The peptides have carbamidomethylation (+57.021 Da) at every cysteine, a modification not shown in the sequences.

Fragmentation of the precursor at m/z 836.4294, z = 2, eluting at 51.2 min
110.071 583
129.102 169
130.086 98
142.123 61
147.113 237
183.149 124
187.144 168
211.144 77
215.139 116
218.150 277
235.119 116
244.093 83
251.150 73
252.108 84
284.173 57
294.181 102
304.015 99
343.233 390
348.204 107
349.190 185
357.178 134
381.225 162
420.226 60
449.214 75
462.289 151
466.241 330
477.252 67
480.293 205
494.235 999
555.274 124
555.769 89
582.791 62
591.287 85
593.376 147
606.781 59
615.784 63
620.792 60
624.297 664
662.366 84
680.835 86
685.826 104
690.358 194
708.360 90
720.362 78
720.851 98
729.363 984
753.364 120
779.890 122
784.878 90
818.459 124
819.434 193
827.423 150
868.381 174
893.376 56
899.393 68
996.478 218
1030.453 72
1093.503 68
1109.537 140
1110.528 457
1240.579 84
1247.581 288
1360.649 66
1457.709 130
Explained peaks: 110.071 imm H | 129.102 y1-H2O | 130.086 y1-NH3 | 147.113 y1 | 183.149 int. PL-CO | 187.144 a2 | 211.144 int. PL | 215.139 b2 | 218.150 y2 | 251.150 int. LH | 252.108 int. HN | 294.181 b3-H2O | 348.204 int. PLH | 349.190 y3 | 420.226 y4 | 477.252 y5 | 555.769 y10²⁺ | 615.784 y11-NH3²⁺ | 624.297 y11²⁺ | 680.835 y12²⁺ | 720.362 y13-H2O²⁺ | 720.851 y13-NH3²⁺ | 729.363 y13²⁺ | 753.364 y7 | 779.890 y14²⁺ | 827.423 precursor-H2O²⁺ | 868.381 y8 | 996.478 y9 | 1093.503 y10-NH3 | 1110.528 y10 | 1247.581 y11 | 1360.649 y12 | 1457.709 y13
Candidates:
1. LTPLHNKDEFGAMAK: firm, 99%
Modifications: none | Calculated monoisotopic mass: 1670.8450 Da | Precursor error: -0.5 ppm | Share of listed intensity explained: 58% | Bond coverage: 13 of 14 | Residues the ladder does not order: E9-F10

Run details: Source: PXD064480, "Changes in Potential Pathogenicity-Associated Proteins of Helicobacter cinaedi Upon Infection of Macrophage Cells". The origin of the sample is Helicobacter cinaedi CCUG 18818 = ATCC BAA-847. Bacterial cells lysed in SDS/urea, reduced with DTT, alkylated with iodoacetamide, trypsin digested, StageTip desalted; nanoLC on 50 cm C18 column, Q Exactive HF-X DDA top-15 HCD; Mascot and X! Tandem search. Conditions of this sample: strain: ATCC BAA-847. Protease for the digest: trypsin.